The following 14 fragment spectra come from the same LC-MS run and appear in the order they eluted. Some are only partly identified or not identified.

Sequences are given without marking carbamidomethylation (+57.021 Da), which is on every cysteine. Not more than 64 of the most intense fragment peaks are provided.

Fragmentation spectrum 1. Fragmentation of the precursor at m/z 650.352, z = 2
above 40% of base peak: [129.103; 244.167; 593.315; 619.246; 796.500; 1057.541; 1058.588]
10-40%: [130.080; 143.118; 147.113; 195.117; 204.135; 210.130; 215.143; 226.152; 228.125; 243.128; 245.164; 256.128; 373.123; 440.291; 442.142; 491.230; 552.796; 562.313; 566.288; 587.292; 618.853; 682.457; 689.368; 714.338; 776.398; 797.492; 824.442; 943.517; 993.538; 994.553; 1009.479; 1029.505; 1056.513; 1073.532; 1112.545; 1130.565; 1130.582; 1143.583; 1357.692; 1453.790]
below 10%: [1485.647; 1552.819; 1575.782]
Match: IENM[Oxidation]DLKPVPK 99%
Modified residues: oxidation on M4; Formula: C57H98N14O18S; Intensity explained: 24%; Neutral mass: 1298.689 Da
Marked peaks:
129.103	y1-H2O
147.113	y1
215.143	a2
244.167	y2
440.291	y4
619.246	b5
796.500	y7

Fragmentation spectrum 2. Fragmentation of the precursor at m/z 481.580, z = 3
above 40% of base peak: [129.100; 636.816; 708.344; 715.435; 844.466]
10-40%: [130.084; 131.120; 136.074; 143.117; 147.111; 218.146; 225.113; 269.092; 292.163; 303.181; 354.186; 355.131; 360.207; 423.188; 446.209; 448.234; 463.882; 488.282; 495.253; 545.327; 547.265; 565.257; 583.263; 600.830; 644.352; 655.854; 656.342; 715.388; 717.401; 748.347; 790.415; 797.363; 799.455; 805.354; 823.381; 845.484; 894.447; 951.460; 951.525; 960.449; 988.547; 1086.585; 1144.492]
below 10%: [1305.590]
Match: AVTGYKDPYTEAK 90%
Modified residues: none; Formula: C65H99N15O22; Intensity explained: 32%; Neutral mass: 1441.718 Da
Marked peaks:
129.100	y1-H2O
130.084	y1-NH3
136.074	Y immonium
143.117	a2
147.111	y1
218.146	y2
448.234	y4
636.816	y11²⁺
708.344	y6
805.354	y7-H2O
823.381	y7
951.460	y8

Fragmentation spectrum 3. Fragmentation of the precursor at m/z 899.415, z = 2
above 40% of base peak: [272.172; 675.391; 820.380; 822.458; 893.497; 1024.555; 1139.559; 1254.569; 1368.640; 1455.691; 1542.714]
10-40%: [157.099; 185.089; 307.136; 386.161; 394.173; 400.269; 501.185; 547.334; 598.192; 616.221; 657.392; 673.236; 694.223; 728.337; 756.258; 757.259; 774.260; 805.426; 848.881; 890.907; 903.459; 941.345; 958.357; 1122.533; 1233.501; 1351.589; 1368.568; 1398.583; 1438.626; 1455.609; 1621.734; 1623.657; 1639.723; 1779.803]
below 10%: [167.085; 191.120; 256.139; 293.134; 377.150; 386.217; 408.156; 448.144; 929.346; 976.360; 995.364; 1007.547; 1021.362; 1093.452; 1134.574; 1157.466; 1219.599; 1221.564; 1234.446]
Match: TGPSSNDDMAFQFKPR 99%
Modified residues: none; Formula: C77H116N22O26S; Intensity explained: 72%; Protein: Uncharacterized protein lgals4 isoform X3 (lgals4, A0A9R0BDJ3); Neutral mass: 1796.815 Da
Marked peaks:
272.172	y2
400.269	y3
547.334	y4
616.221	int(PSSNDD)
675.391	y5
728.337	y12²⁺
757.259	b8-NH3
805.426	y6-NH3
820.380	y14²⁺
822.458	y6
848.881	y15²⁺
890.907	p-NH3²⁺
893.497	y7
958.357	b10-H2O
976.360	b10
1024.555	y8
1122.533	y9-NH3
1139.559	y9
1233.501	b12-H2O
1234.446	b12-NH3
1254.569	y10
1351.589	y11-NH3
1368.640	y11
1398.583	b13
1438.626	y12-NH3
1455.691	y12
1542.714	y13
1621.734	y14-H2O
1639.723	y14

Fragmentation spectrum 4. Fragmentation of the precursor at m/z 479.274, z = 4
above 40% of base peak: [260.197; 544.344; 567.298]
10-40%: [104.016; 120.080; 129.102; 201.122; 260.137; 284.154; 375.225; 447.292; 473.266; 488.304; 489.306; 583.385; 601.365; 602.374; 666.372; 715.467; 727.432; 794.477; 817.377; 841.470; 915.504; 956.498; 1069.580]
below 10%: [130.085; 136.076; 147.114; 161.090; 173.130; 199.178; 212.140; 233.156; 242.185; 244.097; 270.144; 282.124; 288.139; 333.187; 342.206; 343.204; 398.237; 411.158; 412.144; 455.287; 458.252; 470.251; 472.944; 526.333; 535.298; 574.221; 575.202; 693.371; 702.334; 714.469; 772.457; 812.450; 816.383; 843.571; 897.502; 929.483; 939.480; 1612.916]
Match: TSIGSLKLDINDLPATKK 90%
Modified residues: none; Formula: C84H148N22O28; Intensity explained: 28%; Neutral mass: 1913.067 Da
Marked peaks:
129.102	y1-H2O
130.085	y1-NH3
147.114	y1
161.090	a2
270.144	int(PAT)
398.237	int(PATK)
447.292	y4
458.252	b9²⁺
526.333	y5-H2O
544.344	y5
772.457	y7
897.502	b9-H2O
915.504	b9
1612.916	y15

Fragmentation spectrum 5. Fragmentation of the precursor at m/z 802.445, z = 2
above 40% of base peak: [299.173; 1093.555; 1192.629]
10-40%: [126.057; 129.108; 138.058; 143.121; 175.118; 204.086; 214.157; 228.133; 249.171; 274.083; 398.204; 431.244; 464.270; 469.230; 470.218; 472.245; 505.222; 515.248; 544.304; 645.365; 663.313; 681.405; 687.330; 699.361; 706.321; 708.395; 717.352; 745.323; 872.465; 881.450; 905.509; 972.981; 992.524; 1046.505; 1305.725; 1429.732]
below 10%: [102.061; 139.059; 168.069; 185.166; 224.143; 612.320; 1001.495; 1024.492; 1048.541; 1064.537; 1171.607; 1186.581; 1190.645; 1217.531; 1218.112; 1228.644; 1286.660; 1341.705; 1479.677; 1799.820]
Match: GIQIVTSPYTIHFK 90%
Modified residues: none; Formula: C76H118N18O20; Intensity explained: 42%; Neutral mass: 1602.875 Da
Marked peaks:
143.121	a2
299.173	b3
431.244	y3
612.320	int(PYTIH)
645.365	y5
681.405	b7-H2O
708.395	y12-H2O²⁺
992.524	y8
1093.555	y9
1192.629	y10
1305.725	y11

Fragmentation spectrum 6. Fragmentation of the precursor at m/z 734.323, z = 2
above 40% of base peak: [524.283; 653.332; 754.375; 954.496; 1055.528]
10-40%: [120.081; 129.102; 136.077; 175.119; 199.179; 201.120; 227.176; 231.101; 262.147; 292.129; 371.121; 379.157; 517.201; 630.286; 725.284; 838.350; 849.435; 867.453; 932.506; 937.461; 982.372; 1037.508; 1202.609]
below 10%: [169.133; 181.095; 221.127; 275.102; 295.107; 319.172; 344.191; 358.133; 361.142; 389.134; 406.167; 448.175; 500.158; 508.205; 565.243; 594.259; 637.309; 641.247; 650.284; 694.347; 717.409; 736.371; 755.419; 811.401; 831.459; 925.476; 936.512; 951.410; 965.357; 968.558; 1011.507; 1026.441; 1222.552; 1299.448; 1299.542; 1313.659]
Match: [Gln->pyro-Glu]-QNYQLLCMDGSR 90%
Modified residues: cyclisation to pyroglutamate on the N-terminus; Formula: C60H94N18O21S2; Intensity explained: 13%; Neutral mass: 1466.631 Da
Marked peaks:
136.077	Y immonium
175.119	y1
262.147	y2
319.172	y3
517.201	b4
565.243	y5
630.286	b5
725.284	y6
838.350	y7

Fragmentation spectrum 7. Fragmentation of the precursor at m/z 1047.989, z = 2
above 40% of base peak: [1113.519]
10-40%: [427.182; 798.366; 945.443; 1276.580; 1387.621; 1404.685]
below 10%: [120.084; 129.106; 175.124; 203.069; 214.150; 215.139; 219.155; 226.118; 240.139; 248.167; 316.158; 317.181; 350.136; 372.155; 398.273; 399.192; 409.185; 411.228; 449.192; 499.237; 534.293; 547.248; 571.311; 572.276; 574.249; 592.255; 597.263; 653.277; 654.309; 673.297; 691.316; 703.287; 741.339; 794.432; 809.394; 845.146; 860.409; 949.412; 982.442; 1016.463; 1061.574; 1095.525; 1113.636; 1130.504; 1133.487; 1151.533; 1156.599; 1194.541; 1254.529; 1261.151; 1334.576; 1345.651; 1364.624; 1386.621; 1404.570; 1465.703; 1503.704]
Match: ELSDFVQYPAFGSGGEYTK 99%
Modified residues: none; Formula: C96H135N21O32; Intensity explained: 60%; Neutral mass: 2093.963 Da
Marked peaks:
215.139	a2
350.136	int(SDF)
411.228	y3
427.182	b4-H2O
574.249	b5-H2O
592.255	b5
654.309	y6
741.339	y7
798.366	y8
945.443	y9
982.442	b8
1016.463	y10
1095.525	y11-H2O
1113.519	y11
1276.580	y12
1386.621	y13-H2O
1387.621	y13-NH3
1503.704	y14

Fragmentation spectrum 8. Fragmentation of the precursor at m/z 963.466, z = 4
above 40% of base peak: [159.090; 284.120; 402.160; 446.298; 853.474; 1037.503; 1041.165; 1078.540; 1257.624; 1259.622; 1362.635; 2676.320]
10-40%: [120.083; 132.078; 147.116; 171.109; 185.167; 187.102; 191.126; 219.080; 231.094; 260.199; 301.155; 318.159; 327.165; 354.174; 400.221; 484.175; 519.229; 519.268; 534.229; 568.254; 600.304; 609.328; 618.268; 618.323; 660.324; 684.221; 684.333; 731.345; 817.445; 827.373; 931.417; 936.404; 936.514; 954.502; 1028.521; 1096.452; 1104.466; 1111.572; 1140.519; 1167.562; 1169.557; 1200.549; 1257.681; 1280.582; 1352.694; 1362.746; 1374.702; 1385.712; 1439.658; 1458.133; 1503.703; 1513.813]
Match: VAM[Oxidation]NSVINGSWGTEESVSDNPFKKGEAFEMFSVIK 90%
Modified residues: oxidation on M3; Formula: C170H260N42O56S2; Intensity explained: 33%; Protein: Uncharacterized protein lgals4 isoform X3 (lgals4, A0A9R0BDJ3); Neutral mass: 3849.835 Da
Marked peaks:
120.083	F immonium
159.090	W immonium
260.199	y2
301.155	int(NSV)
446.298	y4
519.229	b5
1028.521	y18-H2O²⁺
1037.503	y18²⁺
1078.540	y29³⁺
1257.624	y11
1259.622	y22²⁺
1385.712	y12
1503.703	y27²⁺
1513.813	y13
2676.320	y24

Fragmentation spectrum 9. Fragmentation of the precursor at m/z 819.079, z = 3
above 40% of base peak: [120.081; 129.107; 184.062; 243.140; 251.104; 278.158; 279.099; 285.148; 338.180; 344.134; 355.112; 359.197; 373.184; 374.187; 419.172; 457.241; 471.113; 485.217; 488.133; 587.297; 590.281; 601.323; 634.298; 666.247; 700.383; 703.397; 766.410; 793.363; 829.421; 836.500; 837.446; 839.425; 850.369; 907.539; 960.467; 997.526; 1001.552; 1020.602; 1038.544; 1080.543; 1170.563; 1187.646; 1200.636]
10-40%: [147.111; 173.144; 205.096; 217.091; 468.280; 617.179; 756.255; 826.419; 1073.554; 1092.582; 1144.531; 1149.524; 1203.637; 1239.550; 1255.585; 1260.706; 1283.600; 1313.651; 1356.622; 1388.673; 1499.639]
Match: IREYFGAFGEIETIELPMDPK 90%
Modified residues: none; Formula: C113H171N25O34S; Intensity explained: 20%; Neutral mass: 2454.215 Da
Marked peaks:
120.081	F immonium
147.111	y1
285.148	y5-H2O²⁺
359.197	y3
587.297	y5
700.383	y6
766.410	b6
829.421	y7
837.446	b7
1170.563	b10

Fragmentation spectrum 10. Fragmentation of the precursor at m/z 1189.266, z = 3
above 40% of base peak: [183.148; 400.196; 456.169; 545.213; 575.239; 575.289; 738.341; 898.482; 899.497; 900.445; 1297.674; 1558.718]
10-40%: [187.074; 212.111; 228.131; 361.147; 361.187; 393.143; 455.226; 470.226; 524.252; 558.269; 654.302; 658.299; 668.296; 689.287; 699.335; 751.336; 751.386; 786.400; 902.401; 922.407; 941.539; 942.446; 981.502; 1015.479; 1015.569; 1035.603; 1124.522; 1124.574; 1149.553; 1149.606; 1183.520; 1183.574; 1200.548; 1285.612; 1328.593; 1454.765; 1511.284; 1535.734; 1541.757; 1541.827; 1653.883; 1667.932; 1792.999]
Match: TGEADAITVDGEHVYLAGLINYDLHPIIAENNK 60%; or other 40%
Neutral mass: 3564.776 Da
Marked peaks:
393.143	int(NYD)
400.196	int(HVY)
456.169	b5-H2O
545.213	b6
575.289	y5
658.299	b7
898.482	y8
1183.574	p-NH3³⁺
1200.548	b23-H2O²⁺
1454.765	y26²⁺
1511.284	y27²⁺
1558.718	b15
1653.883	y14

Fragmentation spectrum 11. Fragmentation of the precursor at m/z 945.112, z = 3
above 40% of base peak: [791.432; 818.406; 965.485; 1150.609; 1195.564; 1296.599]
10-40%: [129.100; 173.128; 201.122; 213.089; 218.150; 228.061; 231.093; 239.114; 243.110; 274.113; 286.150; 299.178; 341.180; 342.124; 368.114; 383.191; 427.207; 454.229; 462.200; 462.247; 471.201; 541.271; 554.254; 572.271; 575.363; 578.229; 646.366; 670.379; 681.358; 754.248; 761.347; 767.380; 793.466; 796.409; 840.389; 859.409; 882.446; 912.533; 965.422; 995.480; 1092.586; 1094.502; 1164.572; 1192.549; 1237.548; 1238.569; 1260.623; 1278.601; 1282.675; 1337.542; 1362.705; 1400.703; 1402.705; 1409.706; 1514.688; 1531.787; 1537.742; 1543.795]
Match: SNNNPDELGGLANQLTTEFGDLASEAR 90%
Modified residues: none; Formula: C117H185N35O47; Intensity explained: 22%; Neutral mass: 2832.314 Da
Marked peaks:
646.366	y6
818.406	y8
965.485	y9
1094.502	y10
1195.564	y11
1278.601	y12-H2O
1296.599	b13
1409.706	y13
1537.742	b15

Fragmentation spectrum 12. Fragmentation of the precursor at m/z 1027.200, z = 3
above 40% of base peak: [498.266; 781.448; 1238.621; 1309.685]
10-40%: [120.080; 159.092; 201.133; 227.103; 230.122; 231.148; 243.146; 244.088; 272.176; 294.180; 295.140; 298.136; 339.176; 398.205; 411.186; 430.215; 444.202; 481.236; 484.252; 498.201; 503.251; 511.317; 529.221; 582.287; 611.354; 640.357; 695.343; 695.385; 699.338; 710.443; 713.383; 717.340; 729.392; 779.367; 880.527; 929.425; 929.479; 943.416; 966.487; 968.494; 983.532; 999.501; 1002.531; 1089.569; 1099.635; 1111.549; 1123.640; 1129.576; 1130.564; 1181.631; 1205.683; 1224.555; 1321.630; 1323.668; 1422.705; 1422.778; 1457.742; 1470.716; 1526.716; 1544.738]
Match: TGPAATTLTDVTQAESLIADNEVAVIGFFK 90%
Modified residues: none; Formula: C137H219N33O47; Intensity explained: 43%; Neutral mass: 3078.578 Da
Marked peaks:
120.080	F immonium
294.180	y2
398.205	b5
481.236	b6-H2O
498.266	y4
582.287	b7-H2O
611.354	y5
695.385	b8-H2O
713.383	b8
781.448	y7
880.527	y8
1111.549	b12-H2O
1129.576	b12
1238.621	y11
1309.685	y12
1422.778	y13
1526.716	b16-H2O
1544.738	b16

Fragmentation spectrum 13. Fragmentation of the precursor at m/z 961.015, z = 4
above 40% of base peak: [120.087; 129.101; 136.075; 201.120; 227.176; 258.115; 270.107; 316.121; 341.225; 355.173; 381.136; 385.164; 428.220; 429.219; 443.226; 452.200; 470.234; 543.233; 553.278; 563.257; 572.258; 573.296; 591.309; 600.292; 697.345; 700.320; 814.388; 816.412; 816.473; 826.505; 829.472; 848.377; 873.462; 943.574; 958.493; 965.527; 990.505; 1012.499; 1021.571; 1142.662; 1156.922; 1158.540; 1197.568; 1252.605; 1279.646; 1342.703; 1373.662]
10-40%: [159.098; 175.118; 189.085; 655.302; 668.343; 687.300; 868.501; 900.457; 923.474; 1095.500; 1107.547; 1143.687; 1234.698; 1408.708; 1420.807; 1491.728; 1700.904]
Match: IIFPTADDKDQELITVIGTEEAVAEAQKELEALIK 60%; or other 40%
Neutral mass: 3840.031 Da
Marked peaks:
129.101	y1-H2O
227.176	b2
943.574	y8
1021.571	y19²⁺
1142.662	y10
1156.922	b32³⁺
1234.698	y23²⁺
1373.662	b12
1700.904	b15

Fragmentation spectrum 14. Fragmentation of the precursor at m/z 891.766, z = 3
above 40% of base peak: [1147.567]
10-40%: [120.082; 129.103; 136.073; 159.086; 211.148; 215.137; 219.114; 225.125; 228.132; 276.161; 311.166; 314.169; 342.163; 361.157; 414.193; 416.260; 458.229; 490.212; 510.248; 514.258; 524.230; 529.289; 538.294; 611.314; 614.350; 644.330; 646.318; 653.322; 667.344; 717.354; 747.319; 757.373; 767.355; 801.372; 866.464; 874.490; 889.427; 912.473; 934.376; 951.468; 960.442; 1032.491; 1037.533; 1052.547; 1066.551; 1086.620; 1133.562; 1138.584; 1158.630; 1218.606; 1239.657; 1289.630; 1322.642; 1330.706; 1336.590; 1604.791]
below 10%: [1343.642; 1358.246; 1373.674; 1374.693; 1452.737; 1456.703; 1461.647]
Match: [Acetyl]-ADLWEDLQSVANAAPVSFTSAPGER 90%
Modified residues: acetylation on the N-terminus; Formula: C117H177N31O41; Intensity explained: 28%; Protein: Annexin (LOC109063206, A0A8C2I4D2); Neutral mass: 2672.276 Da
Marked peaks:
120.082	F immonium
314.169	a3
342.163	b3
458.229	y4
717.354	y7
951.468	y9
1032.491	y10-H2O
1147.567	y11
1218.606	y12
1289.630	y13
1456.703	y15-H2O

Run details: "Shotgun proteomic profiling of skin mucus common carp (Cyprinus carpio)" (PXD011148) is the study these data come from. The sample was prepared from Cyprinus carpio. Mucus solubilized in urea/thiourea/CHAPS lysis buffer, sonicated; 1D SDS-PAGE, silver staining, in-gel trypsin digestion; nano-LC on a 25 cm PepMap C18 column, TripleTOF 5600+ with IDA library runs and SWATH quantification. Sample conditions: material: skin mucus; treatment: Ichthyophthirius multifiliis exposure by cohabitation; time: 1 day post-exposure; group: exposed 1 day. The sample was digested using trypsin. Instrument: TripleTOF 5600.